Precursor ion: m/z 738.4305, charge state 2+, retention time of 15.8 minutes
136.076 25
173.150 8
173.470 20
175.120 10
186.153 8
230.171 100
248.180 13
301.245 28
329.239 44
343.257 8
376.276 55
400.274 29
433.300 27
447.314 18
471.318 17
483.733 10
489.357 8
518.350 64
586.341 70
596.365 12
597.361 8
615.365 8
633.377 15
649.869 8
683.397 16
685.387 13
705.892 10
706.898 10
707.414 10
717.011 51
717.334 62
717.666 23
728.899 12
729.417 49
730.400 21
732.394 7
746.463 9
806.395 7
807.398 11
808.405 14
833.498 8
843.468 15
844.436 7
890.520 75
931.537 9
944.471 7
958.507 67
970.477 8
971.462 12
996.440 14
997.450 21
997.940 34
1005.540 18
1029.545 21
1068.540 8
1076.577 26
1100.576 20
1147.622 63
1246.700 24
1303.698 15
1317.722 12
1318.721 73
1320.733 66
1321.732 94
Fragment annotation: {"y1": 376.276, "y2": 447.314, "y3": 518.350, "y4": 633.377, "y5": 746.463, "y6": 833.498, "y7": 890.520, "y8": 1005.540, "y9": 1076.577, "y10": 1147.622, "b1": 329.239, "b2": 400.274, "b3": 471.318, "b4": 586.341, "b6": 730.400, "b7": 843.468, "b8": 958.507, "b9": 1029.545, "b10": 1100.576, "y4-18": 615.365, "a1": 301.245, "p-18^2+": 729.417, "intact tag": 230.171}
Peptide: [+229.1629]-VAADGSLDAAK[+229.1629]
Confidence: very high, 99%
Modifications: a TMT 6/10/11-plex tag on the N-terminus and a TMT 6/10/11-plex tag on K11
Theoretical neutral mass: 1474.8397 Da
Mass error: +4.6 ppm
Share of listed intensity explained: 51%
Protein match: Aminoacyl-transfer RNA synthetases class-II family profile domain-containing protein (CHLRE_09g390986v5, A0A2K3DE58)
Position in protein: 406-416
Taxon: Chlamydomonas reinhardtii
Order taken from the database: none

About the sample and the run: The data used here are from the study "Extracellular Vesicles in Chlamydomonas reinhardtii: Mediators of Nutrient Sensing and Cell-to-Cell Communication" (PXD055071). Sample origin: Chlamydomonas reinhardtii. Conditions of this sample: material: extracellular vesicles from culture medium. Peptides were generated by digestion with trypsin. Instrument: Orbitrap Fusion (fragmentation by HCD).